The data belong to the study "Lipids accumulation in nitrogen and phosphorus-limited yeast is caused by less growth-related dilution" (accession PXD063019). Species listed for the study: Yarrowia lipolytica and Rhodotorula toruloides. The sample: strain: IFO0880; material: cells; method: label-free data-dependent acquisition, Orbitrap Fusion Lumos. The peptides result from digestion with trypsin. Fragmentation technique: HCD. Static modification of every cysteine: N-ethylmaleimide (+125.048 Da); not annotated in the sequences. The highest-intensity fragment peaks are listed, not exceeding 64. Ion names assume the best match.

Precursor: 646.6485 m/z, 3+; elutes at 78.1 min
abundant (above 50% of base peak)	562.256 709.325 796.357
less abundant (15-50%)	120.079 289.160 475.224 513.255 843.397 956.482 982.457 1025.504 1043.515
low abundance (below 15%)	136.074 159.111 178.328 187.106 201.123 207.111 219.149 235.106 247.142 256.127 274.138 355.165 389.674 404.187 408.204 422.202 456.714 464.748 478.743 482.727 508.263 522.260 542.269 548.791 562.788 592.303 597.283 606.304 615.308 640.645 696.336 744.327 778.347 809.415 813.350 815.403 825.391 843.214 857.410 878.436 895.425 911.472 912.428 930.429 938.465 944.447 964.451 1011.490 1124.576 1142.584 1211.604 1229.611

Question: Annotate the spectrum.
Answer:
289.160  y2
404.187  y3
475.224  y4
562.256  y5
709.325  y6
355.165  y6++
796.357  y7
895.425  y8
982.457  y9
247.142  b2
542.269  b5
744.327  b7
843.397  b8
422.202  b8++
956.482  b9
478.743  b9++
1043.515  b10
522.260  b10++
1142.584  b11
1229.611  b12
615.308  b12++
825.391  b16++
778.347  y7-H2O
389.674  y7-H2O++
964.451  y9-H2O
482.727  y9-H2O++
938.465  b9-H2O
1025.504  b10-H2O
513.255  b10-H2O++
1124.576  b11-H2O
562.788  b11-H2O++
1211.604  b12-H2O
606.304  b12-H2O++
219.149  a2
815.403  a8
640.645  p-H2O+++
159.111  int. SV-CO
187.106  int. SV
201.123  int. LS
207.111  int. SF-CO
235.106  int. SF
256.127  int. SVS-H2O
274.138  int. SVS
120.079  F immonium

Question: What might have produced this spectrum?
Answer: FVGHTSDVLSVSFSADNR - almost certain, 99%

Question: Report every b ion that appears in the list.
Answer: b2, b5, b7, b8, b9, b10, b11, b12 and b16.

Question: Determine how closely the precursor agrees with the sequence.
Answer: Calculation gives m/z 646.6499, hence an error of -2.2 ppm.

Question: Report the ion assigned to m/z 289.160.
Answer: That's y2 at m/z 289.160, in other words the last 2 residues (NR), charge 1+.

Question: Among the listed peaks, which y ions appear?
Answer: y2, y3, y4, y5, y6, y7, y8 and y9.